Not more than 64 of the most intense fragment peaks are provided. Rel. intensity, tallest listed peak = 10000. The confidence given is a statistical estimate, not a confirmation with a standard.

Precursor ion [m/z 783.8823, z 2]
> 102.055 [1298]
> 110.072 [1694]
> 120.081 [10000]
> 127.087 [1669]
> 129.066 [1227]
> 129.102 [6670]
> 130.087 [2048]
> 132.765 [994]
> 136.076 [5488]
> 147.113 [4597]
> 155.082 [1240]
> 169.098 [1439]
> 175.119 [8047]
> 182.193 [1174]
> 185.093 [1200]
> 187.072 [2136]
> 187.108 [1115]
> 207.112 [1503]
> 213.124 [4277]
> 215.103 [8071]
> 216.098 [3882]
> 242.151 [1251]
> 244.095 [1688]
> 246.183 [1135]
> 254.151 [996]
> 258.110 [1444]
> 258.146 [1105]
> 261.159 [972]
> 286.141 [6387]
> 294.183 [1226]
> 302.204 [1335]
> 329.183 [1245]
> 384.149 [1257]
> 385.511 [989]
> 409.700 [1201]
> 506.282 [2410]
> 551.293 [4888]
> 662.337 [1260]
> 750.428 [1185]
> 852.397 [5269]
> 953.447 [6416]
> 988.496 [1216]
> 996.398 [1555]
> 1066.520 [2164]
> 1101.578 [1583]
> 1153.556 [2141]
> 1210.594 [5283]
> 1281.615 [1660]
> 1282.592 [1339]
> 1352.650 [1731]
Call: VDAAGSLTWDNVYR, probability 99%
Formula: C69H103N19O23
Precursor error: +1.7 ppm
Explained intensity: 53%
Cleavages seen: 9 of 13
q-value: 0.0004
Residues the ladder does not order: V1-D2, W9-D10, N11-Y13
Assignments: 129.066 internal-AG, 136.076 imm Y, 175.119 y1, 187.072 internal-DA, 187.108 a2, 215.103 b2, 216.098 internal-AGS, 258.110 internal-DAA, 258.146 a3, 286.141 b3, 329.183 internal-AGSL, 551.293 y4, 852.397 y6, 953.447 y7, 1066.520 y8, 1153.556 y9, 1210.594 y10, 1281.615 y11, 1352.650 y12

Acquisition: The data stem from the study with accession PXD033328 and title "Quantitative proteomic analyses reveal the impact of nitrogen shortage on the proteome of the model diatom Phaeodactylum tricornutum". The sample was prepared from Phaeodactylum tricornutum. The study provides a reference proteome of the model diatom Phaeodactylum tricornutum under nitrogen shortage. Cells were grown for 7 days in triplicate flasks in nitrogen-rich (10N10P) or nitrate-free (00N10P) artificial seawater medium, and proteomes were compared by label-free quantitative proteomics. Conditions of this sample: strain: Pt1 CCMP2561; material: cells; time: 7 days. The protease used was trypsin. Which instrument and fragmentation? Q Exactive HF and HCD.